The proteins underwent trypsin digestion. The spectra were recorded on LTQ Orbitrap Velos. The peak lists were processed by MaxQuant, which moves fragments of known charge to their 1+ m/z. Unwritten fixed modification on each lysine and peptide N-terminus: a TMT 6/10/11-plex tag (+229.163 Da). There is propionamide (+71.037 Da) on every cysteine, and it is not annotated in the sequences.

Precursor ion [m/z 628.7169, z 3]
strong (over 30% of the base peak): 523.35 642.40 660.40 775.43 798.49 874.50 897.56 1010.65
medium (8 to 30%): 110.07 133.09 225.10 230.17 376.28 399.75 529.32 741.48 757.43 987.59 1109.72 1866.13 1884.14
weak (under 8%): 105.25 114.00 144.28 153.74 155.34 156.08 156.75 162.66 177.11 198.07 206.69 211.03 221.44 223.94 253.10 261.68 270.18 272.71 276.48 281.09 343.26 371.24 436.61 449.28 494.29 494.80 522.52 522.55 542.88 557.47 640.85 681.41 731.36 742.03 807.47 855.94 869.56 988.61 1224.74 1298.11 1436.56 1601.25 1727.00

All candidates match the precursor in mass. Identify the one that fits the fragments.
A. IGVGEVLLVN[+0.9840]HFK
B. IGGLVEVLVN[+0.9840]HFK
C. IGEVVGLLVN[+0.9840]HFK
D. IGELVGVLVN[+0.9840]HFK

Answer: D
How many b and y ions match? 13 for A, 14 for B, 14 for C and 16 for D.

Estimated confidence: 0.99
Fragment matches: 775.43 [y_4], 798.49 [b_6], 897.56 [b_7], 523.35 [y_2], 660.40 [y_3], 1010.65 [b_8], 874.50 [y_5], 642.40 [b_4], 1884.14 [parent], 376.28 [y_1], 741.48 [b_5], 110.07 [Imm-H], 225.10 [internal-N[+0.9840]H-CO], 757.43 [y_4-H2O], 230.17 [tag ion], 529.32 [b_3], 987.59 [y_6], 1109.72 [b_9], 681.41 [b_11^2+], 869.56 [a_7], 253.10 [internal-N[+0.9840]H], 343.26 [b_1], 1224.74 [b_10], 270.18 [internal-LVG]